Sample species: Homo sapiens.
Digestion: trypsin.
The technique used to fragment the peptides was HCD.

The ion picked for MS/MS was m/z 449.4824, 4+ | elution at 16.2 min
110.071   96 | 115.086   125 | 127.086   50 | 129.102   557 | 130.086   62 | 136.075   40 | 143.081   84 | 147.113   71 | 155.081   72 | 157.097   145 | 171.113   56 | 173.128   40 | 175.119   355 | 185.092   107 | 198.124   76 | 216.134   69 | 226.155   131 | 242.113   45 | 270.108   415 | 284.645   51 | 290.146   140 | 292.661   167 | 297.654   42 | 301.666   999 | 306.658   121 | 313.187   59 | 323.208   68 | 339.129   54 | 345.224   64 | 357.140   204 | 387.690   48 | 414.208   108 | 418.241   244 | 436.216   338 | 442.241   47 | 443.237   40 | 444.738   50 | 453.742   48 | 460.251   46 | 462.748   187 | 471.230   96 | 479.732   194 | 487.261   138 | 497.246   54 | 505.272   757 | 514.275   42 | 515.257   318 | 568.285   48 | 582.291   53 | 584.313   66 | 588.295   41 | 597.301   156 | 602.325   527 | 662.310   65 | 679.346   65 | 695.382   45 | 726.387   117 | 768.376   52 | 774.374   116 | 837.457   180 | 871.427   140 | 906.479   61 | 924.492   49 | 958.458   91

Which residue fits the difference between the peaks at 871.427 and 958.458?
For a gap of 87.031, the match is serine (S), with residue mass 87.032.

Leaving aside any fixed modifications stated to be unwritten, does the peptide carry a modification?
Yes. Modification list: deamidation on N3.

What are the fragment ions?
  175.119 y1
  290.146 y2
  418.241 y3
  505.272 y4
  602.325 y5
  301.666 y5(2+)
  774.374 y7
  387.690 y7(2+)
  871.427 y8
  436.216 y8(2+)
  958.458 y9
  479.732 y9(2+)
  143.081 b2
  414.208 b4
  515.257 b5
  306.658 b6(2+)
  837.457 b8
  924.492 b9
  462.748 b9(2+)
  597.301 b12(2+)
  487.261 y4-H2O
  584.313 y5-H2O
  292.661 y5-H2O(2+)
  497.246 b5-H2O
  297.654 b6-H2O(2+)
  906.479 b9-H2O
  453.742 b9-H2O(2+)
  588.295 b12-H2O(2+)
  115.086 a2
  127.086 internal-PG-CO
  155.081 internal-PG
  157.097 internal-SP-CO
  185.092 internal-SP
  198.124 internal-KS-H2O
  216.134 internal-KS
  226.155 internal-PK
  242.113 internal-SPG
  270.108 internal-PGD
  313.187 internal-PKS
  323.208 internal-PPK
  357.140 internal-SPGD
  582.291 internal-PKSPGD

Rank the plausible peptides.
AAN(deam)RTPPKSPGDPSKDR, 99%

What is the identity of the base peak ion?
m/z 301.666 corresponds to y5(2+), i.e. the last 5 residues (PSKDR), charge 2+.

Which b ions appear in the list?
b2, b4, b5, b6, b8, b9 and b12.

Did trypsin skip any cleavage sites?
The enzyme failed to cut after R4, K8 and K15, giving a count of 3.

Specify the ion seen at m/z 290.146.
The peak at m/z 290.146 is y2: the last 2 residues (DR), charge 1+.